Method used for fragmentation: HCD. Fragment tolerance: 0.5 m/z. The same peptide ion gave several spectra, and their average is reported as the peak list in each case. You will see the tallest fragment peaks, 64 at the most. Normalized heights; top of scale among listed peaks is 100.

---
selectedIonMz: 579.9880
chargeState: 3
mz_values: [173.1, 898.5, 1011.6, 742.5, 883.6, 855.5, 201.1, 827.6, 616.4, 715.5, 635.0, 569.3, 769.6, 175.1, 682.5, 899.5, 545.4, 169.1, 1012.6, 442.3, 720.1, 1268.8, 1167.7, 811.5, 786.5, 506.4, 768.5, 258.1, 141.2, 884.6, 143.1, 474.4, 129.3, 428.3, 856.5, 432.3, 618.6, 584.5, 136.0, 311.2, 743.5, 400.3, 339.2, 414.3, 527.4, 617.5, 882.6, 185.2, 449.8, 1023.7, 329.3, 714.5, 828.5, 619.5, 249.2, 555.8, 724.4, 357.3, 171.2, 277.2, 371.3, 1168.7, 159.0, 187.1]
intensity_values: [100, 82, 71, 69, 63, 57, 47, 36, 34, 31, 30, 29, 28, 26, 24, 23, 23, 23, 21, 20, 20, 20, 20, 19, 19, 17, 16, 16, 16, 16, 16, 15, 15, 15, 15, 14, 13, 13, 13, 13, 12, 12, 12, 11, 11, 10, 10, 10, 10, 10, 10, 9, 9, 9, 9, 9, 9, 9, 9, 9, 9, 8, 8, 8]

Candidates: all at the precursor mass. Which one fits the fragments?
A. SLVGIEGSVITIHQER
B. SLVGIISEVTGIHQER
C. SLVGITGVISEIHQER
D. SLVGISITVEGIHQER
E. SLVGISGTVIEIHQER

C.

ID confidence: 0.99
Annotated peaks:
175.1	y1
432.3	y3
569.3	y4
682.5	y5
811.5	y6
898.5	y7
449.8	y7++
1011.6	y8
506.4	y8++
555.8	y9++
1167.7	y10
584.5	y10++
1268.8	y11
635.0	y11++
720.1	y13++
769.6	y14++
201.1	b2
357.3	b4
339.2	b4-H2O
173.1	a2
329.3	a4
442.3	a5
899.5	y7 13C
1012.6	y8 13C
1168.7	y10 13C